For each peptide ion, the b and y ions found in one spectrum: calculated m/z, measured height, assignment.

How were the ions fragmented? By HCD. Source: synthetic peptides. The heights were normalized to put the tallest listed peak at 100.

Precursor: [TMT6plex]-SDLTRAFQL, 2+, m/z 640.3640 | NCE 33
132.1019  4 = y1,
260.1605  19 = y2,
317.2022  17 = b1,
401.7346  48 = b5(2+),
407.2289  7 = y3,
432.2292  100 = b2,
437.2532  15 = b6(2+),
510.7874  26 = b7(2+),
545.3132  28 = b3,
574.8167  91 = b8(2+),
634.3671  6 = y5,
646.3609  13 = b4,
735.4148  13 = y6,
802.4620  2 = b5,
848.4988  52 = y7,
963.5258  11 = y8,
1020.5676  4 = b7

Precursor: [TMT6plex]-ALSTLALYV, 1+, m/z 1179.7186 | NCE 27
301.2073  4 = b1,
414.2914  10 = b2,
501.3234  10 = b3,
602.3711  17 = b4,
715.4551  44 = b5,
786.4922  79 = b6,
899.5764  100 = b7,
1062.6396  51 = b8

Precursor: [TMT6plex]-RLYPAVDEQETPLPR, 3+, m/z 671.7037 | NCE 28
175.1190  7 = y1,
193.6393  2 = b1(2+),
241.6579  6 = y4(2+),
250.1813  3 = b2(2+),
272.1717  18 = y2,
292.1818  3 = y5(2+),
331.7130  9 = b3(2+),
380.2394  7 = b4(2+),
385.2558  3 = y3,
386.2713  2 = b1,
415.7579  22 = b5(2+),
420.7323  2 = y7(2+),
465.2921  25 = b6(2+),
482.3085  44 = y4,
499.3554  1 = b2,
522.8056  100 = b7(2+),
583.3562  35 = y5,
587.3269  35 = b8(2+),
651.3562  41 = b9(2+),
662.4187  5 = b3,
676.3463  3 = y12(2+),
712.3988  22 = y6,
715.8775  33 = b10(2+),
766.4013  13 = b11(2+),
830.5086  6 = b5,
840.4574  12 = y7,
871.4697  5 = b13(2+),
969.5000  13 = y8,
1044.6040  3 = b7,
1084.5270  8 = y9,
1173.6465  2 = b8,
1254.6324  1 = y11

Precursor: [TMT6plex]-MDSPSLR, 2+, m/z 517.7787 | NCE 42
175.1190  92 = y1,
280.1635  5 = y5(2+),
288.2030  7 = y2,
361.2107  14 = b1,
375.2350  2 = y3,
472.2878  15 = y4,
476.2376  72 = b2,
559.3198  100 = y5,
563.2697  58 = b3,
660.3224  4 = b4,
674.3468  10 = y6,
747.3544  42 = b5

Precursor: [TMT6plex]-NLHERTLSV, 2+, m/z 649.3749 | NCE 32
205.1183  15 = y2,
344.2131  65 = b1,
419.2500  27 = y4,
440.2535  73 = b5(2+),
457.2972  46 = b2,
490.7774  77 = b6(2+),
547.3194  100 = b7(2+),
575.3511  77 = y5,
590.8354  100 = b8(2+),
594.3561  31 = b3,
704.3937  31 = y6,
723.3987  50 = b4,
841.4526  54 = y7,
954.5367  38 = y8

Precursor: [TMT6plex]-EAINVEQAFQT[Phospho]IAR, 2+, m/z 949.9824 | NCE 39
175.1190  71 = y1,
246.1561  38 = y2,
359.2128  75 = b1,
430.2499  100 = b2,
543.3340  48 = b3,
657.3769  83 = b4,
756.4453  40 = b5,
885.4879  54 = b6,
1013.5465  42 = b7,
1084.5836  37 = b8,
1231.6520  12 = b9

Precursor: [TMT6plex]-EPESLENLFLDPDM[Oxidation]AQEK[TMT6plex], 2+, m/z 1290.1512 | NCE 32
359.2128  100 = b1,
376.2757  50 = y1,
456.2656  5 = b2,
505.3183  24 = y2,
585.3082  27 = b3,
633.3769  20 = y3,
672.3402  22 = b4,
704.4140  18 = y4,
785.4243  21 = b5,
833.4214  1 = y12(2+),
851.4494  20 = y5,
914.4669  34 = b6,
1028.5098  27 = b7,
1062.5221  4 = y16(2+),
1063.5292  77 = y7,
1111.0485  1 = y17(2+),
1141.5939  30 = b8,
1178.5560  11 = y8,
1288.6622  19 = b9,
1291.6401  9 = y9,
1401.7463  11 = b10,
1438.7085  5 = y10,
1516.7733  38 = b11,
1728.8529  1 = b13

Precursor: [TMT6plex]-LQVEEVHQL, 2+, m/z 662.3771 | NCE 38
132.1019  2 = y1,
260.1605  8 = y2,
343.2543  11 = b1,
397.2194  17 = y3,
471.3128  18 = b2,
496.2878  2 = y4,
532.8005  15 = b7(2+),
570.3813  18 = b3,
596.8298  9 = b8(2+),
699.4238  27 = b4,
828.4664  100 = b5,
927.5349  65 = b6,
1064.5938  4 = b7

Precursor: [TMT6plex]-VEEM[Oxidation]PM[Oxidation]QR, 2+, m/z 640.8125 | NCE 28
175.1190  39 = y1,
303.1775  17 = y2,
329.2386  58 = b1,
458.2812  51 = b2,
547.2657  22 = y4,
587.3238  100 = b3,
694.3011  34 = y5,
734.3592  47 = b4,
823.3437  21 = y6,
952.3863  14 = y7,
978.4474  15 = b6

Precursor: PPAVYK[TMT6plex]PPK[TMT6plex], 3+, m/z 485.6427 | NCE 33
195.1128  5 = b2,
237.1679  2 = y2(2+),
266.1499  8 = b3,
285.6943  10 = y3(2+),
365.2183  9 = b4,
376.2757  34 = y1,
443.2734  40 = b6(2+),
464.3232  32 = y4(2+),
473.3285  24 = y2,
528.2817  4 = b5,
545.8549  51 = y5(2+),
570.3813  95 = y3,
595.3891  50 = y6(2+),
630.9077  65 = y7(2+),
679.4340  100 = y8(2+),
885.5396  2 = b6,
927.6392  2 = y4

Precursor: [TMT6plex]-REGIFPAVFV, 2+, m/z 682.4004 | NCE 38
118.0863  2 = y1,
265.1547  28 = y2,
386.2713  2 = b1,
416.7476  14 = b5(2+),
465.2740  36 = b6(2+),
500.7925  100 = b7(2+),
515.3139  1 = b2,
532.3130  2 = y5,
550.3267  48 = b8(2+),
572.3354  1 = b3,
623.8609  12 = b9(2+),
685.4194  4 = b4,
832.4879  12 = b5,
929.5406  1 = b6,
1000.5778  24 = b7,
1099.6461  12 = b8